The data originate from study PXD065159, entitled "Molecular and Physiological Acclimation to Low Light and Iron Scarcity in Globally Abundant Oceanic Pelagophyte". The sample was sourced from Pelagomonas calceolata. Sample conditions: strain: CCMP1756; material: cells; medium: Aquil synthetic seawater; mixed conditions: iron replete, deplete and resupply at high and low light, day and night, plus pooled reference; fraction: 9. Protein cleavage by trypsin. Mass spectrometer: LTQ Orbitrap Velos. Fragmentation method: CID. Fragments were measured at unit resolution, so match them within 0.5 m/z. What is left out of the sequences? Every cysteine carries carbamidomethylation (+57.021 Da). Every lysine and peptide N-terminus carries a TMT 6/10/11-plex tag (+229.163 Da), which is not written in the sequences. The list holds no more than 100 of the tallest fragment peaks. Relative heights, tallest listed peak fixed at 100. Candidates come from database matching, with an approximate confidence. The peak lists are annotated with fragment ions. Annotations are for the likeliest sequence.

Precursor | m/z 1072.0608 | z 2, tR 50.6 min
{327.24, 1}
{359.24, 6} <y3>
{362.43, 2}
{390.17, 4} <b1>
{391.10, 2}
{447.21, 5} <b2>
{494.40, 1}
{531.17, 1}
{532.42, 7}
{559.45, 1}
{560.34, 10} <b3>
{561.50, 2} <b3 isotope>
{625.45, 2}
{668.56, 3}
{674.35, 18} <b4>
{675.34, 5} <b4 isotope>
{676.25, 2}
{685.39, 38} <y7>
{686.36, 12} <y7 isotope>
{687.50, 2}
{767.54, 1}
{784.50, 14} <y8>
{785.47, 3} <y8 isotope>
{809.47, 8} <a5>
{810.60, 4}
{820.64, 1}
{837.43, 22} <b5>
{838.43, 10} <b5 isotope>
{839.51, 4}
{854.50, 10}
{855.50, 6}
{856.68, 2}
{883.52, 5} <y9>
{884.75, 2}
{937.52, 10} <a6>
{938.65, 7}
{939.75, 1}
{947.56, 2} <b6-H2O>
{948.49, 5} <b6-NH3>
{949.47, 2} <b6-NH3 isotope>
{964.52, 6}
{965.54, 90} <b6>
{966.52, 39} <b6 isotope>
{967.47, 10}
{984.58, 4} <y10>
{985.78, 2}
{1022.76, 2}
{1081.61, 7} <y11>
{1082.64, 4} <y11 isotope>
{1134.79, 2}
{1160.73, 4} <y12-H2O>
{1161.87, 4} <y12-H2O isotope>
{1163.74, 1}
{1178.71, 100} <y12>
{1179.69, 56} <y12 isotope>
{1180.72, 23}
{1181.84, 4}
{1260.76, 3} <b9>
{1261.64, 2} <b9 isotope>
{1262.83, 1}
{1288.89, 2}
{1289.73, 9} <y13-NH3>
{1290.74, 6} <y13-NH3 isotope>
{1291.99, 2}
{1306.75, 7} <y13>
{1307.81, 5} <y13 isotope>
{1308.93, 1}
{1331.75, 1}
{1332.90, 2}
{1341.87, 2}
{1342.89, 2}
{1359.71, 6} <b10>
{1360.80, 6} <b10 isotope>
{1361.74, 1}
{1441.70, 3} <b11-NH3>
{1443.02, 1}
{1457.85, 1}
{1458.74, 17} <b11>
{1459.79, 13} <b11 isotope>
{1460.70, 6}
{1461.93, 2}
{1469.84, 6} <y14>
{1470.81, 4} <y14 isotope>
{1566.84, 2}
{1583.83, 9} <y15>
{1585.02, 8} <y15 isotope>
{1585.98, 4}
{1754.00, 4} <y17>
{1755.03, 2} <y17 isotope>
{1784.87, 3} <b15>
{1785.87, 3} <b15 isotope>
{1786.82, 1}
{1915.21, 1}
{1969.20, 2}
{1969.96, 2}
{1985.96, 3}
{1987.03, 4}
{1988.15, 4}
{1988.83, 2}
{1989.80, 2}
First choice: CGINYQPPTVVPGGDLAR
Match probability: 99%
Modifications: only the fixed ones | Monoisotopic mass: 2142.1095 Da | Precursor error: -1.1 ppm | Bonds covered: 12 of 17 | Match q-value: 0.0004